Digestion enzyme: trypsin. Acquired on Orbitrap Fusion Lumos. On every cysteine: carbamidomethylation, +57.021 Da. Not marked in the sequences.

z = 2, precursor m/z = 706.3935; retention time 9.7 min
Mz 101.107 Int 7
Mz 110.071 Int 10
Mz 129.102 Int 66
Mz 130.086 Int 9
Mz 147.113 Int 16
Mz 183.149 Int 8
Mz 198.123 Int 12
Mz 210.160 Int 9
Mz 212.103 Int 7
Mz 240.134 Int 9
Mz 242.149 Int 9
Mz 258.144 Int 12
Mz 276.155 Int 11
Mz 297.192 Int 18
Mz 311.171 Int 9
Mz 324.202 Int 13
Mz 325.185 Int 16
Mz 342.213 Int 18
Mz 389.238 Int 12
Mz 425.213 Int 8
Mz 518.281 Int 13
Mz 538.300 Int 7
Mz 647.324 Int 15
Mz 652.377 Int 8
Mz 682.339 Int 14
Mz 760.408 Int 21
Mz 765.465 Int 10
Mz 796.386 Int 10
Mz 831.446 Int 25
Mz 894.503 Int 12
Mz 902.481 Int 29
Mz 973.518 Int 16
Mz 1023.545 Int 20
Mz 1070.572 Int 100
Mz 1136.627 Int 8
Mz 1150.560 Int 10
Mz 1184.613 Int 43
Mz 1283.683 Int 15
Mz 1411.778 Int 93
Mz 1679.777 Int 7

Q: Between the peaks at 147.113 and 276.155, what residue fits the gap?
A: Gap: 129.042 | Match: glutamate (E) | Residue mass: 129.043

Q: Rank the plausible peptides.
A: KVNPAAALEELEK
ID confidence: 0.99

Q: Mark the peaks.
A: y1 (147.113), y2 (276.155), y3 (389.238), y4 (518.281), y5 (647.324), y6 (760.408), y7 (831.446), y8 (902.481), y9 (973.518), y10 (1070.572), y11 (1184.613), y12 (1283.683), b3 (342.213), b7 (652.377), b8 (765.465), b9 (894.503), b10 (1023.545), b11 (1136.627), y1-H2O (129.102), y1-NH3 (130.086), y2-H2O (258.144), b2-H2O (210.160), b3-H2O (324.202), b3-NH3 (325.185), a1 (101.107), prec (1411.778), internal-NP (212.103), internal-PAA (240.134), internal-VNP (311.171)

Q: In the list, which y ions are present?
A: y1, y2, y3, y4, y5, y6, y7, y8, y9, y10, y11 and y12.

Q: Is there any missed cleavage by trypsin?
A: 1 missed, following K1.

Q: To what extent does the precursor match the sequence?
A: theoretical_mz=706.3932; error=+0.4 ppm.